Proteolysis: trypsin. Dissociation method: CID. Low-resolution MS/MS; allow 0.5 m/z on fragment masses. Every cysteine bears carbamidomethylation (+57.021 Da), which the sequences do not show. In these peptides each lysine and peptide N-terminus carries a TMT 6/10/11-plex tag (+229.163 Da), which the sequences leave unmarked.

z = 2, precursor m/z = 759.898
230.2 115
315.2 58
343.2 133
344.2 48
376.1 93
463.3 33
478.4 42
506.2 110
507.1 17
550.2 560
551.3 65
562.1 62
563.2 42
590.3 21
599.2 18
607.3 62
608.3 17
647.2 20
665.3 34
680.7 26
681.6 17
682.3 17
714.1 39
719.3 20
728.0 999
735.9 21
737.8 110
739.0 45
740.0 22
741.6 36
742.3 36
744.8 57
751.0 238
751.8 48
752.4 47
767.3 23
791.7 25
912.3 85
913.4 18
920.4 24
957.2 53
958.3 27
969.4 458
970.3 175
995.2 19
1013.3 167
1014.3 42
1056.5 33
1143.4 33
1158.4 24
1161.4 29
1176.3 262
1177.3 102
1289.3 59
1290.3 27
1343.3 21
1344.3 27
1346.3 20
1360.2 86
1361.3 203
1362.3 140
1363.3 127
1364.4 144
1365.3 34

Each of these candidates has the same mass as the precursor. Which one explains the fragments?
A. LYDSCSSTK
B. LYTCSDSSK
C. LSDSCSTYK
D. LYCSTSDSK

The answer is B. b and y ions matched in the spectrum: 7 for A, 15 for B, 4 for C and 10 for D.

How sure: 99%
Annotation: y1 376.1, y2 463.3, y3 550.2, y4 665.3, y6 912.3, y7 1013.3, y8 1176.3, b1 343.2, b2 506.2, b3 607.3, b4 767.3, b6 969.4, b7 1056.5, b8 1143.4, y4-H2O 647.2, y8-H2O 1158.4, a1 315.2, parent-H2O^2 751.0, b2 isotope 507.1, y3 isotope 551.3, b3 isotope 608.3, y6 isotope 913.4, b6 isotope 970.3, y7 isotope 1014.3, y8 isotope 1177.3